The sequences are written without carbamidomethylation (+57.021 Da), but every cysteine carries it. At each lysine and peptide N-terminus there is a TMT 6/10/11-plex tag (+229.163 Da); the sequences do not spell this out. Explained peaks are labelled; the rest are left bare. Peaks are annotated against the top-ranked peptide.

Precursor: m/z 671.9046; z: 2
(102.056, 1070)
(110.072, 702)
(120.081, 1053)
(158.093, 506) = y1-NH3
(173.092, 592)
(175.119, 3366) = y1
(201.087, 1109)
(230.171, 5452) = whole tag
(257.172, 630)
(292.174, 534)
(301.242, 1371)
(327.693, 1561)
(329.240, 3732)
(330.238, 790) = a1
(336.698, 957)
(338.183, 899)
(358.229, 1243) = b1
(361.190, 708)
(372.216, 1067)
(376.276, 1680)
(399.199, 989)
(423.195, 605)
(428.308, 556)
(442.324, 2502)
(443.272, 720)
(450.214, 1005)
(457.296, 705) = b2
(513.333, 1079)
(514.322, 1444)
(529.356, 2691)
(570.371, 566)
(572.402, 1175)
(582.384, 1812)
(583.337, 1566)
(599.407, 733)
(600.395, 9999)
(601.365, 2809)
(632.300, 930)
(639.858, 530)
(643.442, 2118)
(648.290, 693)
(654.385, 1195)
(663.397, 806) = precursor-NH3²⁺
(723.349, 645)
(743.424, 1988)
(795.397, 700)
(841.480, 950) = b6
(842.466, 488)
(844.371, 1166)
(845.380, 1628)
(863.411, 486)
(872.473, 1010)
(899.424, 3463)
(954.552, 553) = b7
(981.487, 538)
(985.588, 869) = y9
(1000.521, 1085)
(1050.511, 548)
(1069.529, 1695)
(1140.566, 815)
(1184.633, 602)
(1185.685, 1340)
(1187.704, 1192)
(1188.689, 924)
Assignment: QVQNAAITLR
Match confidence: 90%
Molecular formula: C55[13C]4H104N17[15N]O17; Bonds covered: 5 of 9; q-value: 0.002; Precursor neutral mass: 1341.795 Da

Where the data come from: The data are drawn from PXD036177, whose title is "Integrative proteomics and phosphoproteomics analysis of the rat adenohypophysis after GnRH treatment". Derived from Rattus norvegicus. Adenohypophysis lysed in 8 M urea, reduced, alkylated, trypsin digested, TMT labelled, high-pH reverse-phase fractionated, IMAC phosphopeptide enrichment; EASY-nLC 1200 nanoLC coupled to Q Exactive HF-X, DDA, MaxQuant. Sample details: material: adenohypophysis; multiplexed conditions: negative control and GnRH (gonadorelin) treated. Digest: trypsin. MS/MS fragmentation: HCD.